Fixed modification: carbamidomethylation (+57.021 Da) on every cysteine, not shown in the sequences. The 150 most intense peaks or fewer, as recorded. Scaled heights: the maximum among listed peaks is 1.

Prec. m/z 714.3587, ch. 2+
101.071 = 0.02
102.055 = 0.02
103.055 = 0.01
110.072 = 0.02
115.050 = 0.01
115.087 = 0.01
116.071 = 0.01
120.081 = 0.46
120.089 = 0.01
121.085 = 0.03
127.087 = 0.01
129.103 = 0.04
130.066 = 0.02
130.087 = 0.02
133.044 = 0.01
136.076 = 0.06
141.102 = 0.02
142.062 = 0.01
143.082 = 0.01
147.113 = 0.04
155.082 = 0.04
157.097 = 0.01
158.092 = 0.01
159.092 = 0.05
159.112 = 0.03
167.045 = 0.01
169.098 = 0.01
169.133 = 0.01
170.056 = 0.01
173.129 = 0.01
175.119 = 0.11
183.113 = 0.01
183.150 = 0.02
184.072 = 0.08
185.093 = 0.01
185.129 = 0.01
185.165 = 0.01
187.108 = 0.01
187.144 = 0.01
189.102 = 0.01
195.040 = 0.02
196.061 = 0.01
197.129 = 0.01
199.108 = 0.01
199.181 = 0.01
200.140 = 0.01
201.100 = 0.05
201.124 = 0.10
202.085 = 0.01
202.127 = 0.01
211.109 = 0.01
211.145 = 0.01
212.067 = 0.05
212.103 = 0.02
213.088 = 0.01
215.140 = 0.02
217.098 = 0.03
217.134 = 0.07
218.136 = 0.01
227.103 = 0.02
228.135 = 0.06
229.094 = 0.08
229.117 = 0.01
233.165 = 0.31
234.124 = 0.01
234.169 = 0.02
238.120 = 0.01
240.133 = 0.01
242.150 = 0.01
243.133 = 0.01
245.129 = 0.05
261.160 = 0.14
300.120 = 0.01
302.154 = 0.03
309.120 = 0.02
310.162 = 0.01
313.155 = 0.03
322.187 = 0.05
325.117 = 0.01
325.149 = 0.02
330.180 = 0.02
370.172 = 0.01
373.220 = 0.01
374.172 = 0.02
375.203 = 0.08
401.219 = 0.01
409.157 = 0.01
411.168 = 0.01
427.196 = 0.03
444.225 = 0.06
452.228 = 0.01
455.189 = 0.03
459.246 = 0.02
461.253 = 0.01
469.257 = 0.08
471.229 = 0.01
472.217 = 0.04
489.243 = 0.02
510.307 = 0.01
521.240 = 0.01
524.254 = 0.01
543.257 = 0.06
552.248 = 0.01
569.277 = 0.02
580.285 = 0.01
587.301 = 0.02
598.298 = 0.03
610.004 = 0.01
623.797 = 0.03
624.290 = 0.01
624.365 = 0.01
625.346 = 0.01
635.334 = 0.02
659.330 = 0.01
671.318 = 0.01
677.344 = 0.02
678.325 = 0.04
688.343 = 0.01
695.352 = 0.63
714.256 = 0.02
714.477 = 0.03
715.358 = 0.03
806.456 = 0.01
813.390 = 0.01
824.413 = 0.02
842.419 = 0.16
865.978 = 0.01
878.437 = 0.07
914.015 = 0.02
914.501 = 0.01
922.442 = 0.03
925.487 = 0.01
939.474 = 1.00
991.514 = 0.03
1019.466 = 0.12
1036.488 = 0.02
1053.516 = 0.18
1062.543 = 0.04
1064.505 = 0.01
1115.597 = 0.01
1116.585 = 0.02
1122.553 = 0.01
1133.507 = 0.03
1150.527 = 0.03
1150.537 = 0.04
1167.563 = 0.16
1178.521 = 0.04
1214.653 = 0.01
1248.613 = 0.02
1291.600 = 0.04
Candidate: FLNNPFPEFFR (confidence 99%)
Chemical formula: C71H94N16O16; Intensity explained: 66%; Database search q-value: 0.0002; Precursor neutral mass: 1426.703 Da
Peak identities:
y1	175.12
y2	322.19
y3	469.26
y4	598.30
y5	695.35
y6	842.42
y7	939.47
y8	1053.52
y9	1167.56
b2	261.16
b3	375.20
b4	489.24
y1-NH3	158.09
y3-NH3	452.23
y4-H2O	580.29
y5-H2O	677.34
y5-NH3	678.33
y6-H2O	824.41
y7-NH3	922.44
y8-NH3	1036.49
y9-NH3	1150.53
b4-NH3	472.22
b5-NH3	569.28
b7-NH3	813.39
a2	233.17
a4	461.25
internal PE-CO	199.11
internal LN-CO	200.14
internal NN-CO	201.10
internal NP	212.10
internal PF-CO	217.13
internal PE	227.10
internal LN	228.14
internal NN	229.09
internal PF	245.13
internal FPE	374.17
internal FPEF	521.24
Imm-E	102.06
Imm-F	120.08
Imm-F isotope	121.09
internal PF-CO isotope	218.14
a2 isotope	234.17

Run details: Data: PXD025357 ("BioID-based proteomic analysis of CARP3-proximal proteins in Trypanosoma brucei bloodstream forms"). Biological source: Trypanosoma brucei. Sample conditions: material: cells; time: bloodstream form. Digestion: trypsin. The spectra were recorded on Q Exactive. The software merged each recognised isotope cluster into one peak at charge 1.